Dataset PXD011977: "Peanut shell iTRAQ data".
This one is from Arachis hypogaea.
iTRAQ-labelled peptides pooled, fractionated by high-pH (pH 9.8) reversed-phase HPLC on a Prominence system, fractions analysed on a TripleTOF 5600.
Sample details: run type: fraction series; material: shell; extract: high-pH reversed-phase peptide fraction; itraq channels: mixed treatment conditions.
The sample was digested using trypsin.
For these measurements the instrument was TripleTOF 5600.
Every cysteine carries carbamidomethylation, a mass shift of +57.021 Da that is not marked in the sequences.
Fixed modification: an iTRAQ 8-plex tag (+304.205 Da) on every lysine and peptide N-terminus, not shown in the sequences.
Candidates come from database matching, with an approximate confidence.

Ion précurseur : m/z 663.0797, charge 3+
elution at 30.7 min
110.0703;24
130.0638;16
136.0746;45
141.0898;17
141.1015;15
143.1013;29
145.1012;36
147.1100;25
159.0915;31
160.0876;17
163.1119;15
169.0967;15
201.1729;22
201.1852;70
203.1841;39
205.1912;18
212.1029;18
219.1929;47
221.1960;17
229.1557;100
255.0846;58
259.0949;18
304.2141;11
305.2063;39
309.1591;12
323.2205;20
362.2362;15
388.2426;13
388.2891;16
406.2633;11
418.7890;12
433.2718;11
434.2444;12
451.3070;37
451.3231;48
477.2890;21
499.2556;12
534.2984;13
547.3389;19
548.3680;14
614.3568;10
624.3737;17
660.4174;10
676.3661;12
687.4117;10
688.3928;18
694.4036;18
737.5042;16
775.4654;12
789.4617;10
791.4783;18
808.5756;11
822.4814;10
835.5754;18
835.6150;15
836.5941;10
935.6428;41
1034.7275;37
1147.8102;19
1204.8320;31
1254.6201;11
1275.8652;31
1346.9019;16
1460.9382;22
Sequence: KVVVLGAAGGIGQPL
Est. probability: 99%
Close rivals: none found
Chemical formula: C77[13C]14H159N23[15N]2O23; Error: -14.0 ppm; Intensity explained: 24%; Backbone bonds with an ion: 10 of 14; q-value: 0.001; Order not shown by the fragments: I11-Q13, P14-L15
Matched peaks:
110.0703;24 n/a
130.0638;16 n/a
136.0746;45 n/a
141.0898;17 n/a
141.1015;15 n/a
143.1013;29 n/a
145.1012;36 n/a
147.1100;25 n/a
159.0915;31 n/a
160.0876;17 n/a
163.1119;15 n/a
169.0967;15 n/a
201.1729;22 n/a
201.1852;70 n/a
203.1841;39 n/a
205.1912;18 n/a
212.1029;18 n/a
219.1929;47 n/a
221.1960;17 n/a
229.1557;100 y2
255.0846;58 n/a
259.0949;18 n/a
304.2141;11 n/a
305.2063;39 n/a
309.1591;12 n/a
323.2205;20 n/a
362.2362;15 n/a
388.2426;13 n/a
388.2891;16 n/a
406.2633;11 n/a
418.7890;12 b2^2+
433.2718;11 n/a
434.2444;12 n/a
451.3070;37 n/a
451.3231;48 n/a
477.2890;21 n/a
499.2556;12 n/a
534.2984;13 n/a
547.3389;19 n/a
548.3680;14 n/a
614.3568;10 n/a
624.3737;17 n/a
660.4174;10 n/a
676.3661;12 n/a
687.4117;10 n/a
688.3928;18 n/a
694.4036;18 n/a
737.5042;16 b1
775.4654;12 n/a
789.4617;10 n/a
791.4783;18 n/a
808.5756;11 a2
822.4814;10 n/a
835.5754;18 n/a
835.6150;15 n/a
836.5941;10 b2
935.6428;41 b3
1034.7275;37 b4
1147.8102;19 b5
1204.8320;31 b6
1254.6201;11 n/a
1275.8652;31 b7
1346.9019;16 b8
1460.9382;22 b10